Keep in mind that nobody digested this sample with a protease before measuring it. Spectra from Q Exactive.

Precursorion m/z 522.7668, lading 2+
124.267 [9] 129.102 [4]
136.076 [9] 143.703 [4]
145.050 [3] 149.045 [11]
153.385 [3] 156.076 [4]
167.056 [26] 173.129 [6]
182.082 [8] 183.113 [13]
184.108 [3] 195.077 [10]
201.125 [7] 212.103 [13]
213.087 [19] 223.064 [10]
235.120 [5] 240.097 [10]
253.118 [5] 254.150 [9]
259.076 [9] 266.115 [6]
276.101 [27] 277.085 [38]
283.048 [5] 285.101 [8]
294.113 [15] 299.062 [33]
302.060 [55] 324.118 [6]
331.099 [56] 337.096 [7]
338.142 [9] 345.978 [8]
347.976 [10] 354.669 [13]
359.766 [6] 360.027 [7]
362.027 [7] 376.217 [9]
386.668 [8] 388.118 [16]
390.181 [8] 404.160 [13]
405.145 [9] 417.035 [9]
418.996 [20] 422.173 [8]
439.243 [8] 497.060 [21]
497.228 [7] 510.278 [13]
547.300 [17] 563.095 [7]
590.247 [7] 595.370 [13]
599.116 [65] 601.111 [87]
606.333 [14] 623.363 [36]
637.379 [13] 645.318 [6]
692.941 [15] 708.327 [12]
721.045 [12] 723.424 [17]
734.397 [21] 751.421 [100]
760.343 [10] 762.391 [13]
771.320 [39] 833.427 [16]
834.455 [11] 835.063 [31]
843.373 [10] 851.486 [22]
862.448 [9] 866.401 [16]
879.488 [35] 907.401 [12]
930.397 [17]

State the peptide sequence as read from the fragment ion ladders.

Precursor at m/z 522.7668 and 2+, hence neutral mass 1043.519 Da.

Take water plus a proton (19.018) as the start and read the y series from the C-terminus:
y2 294.113: +275.095 = tentatively M(+15.99) + Q, order unknown
y3 422.173: +128.060 = Q
y(n) 762.391: +340.218 = a gap, left open
y(n) 833.427: +71.036 = A
Final y -> MH+: 211.10 = tentatively N + P, order unknown

b ladder (N-terminus first), start = proton (1.007):
b2 212.103: +211.096 = tentatively N + P, order unknown
b4 439.243: +227.140 = tentatively A + R, or L/I + N, or Q + V, order unknown
b5 510.278: +71.035 = A
b6 623.363: +113.085 = L/I
b7 751.421: +128.058 = Q
b8 879.488: +128.067 = Q
MH+ less water exceeds the last b ion by 147.03, corresponding to M(+15.99)

b 439.243 plus y 762.391 differs from the neutral mass plus two protons by 156.10 = R

Sequence with mass gaps: <211.096>ARALQQM[+15.9949]. Read L as L or I.

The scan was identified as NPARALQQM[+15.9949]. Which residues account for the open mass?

Gap 211.096 -> NP (211.096)
Calculated mass 1043.518 Da; observed 1043.519 Da.

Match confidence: very strong
Annotated peaks: 184.108 -> a2, 195.077 -> b2-NH3, 212.103 -> b2, 266.115 -> b3-NH3, 276.101 -> y2-H2O, 277.085 -> y2-NH3, 294.113 -> y2, 376.217 -> b7(2+), 404.160 -> y3-H2O, 405.145 -> y3-NH3, 422.173 -> y3, 439.243 -> b4, 510.278 -> b5, 595.370 -> a6, 606.333 -> b6-NH3, 623.363 -> b6, 637.379 -> internal PARALQ, 723.424 -> a7, 734.397 -> b7-NH3, 751.421 -> b7, 762.391 -> y6, 833.427 -> y7, 851.486 -> a8, 862.448 -> b8-NH3, 879.488 -> b8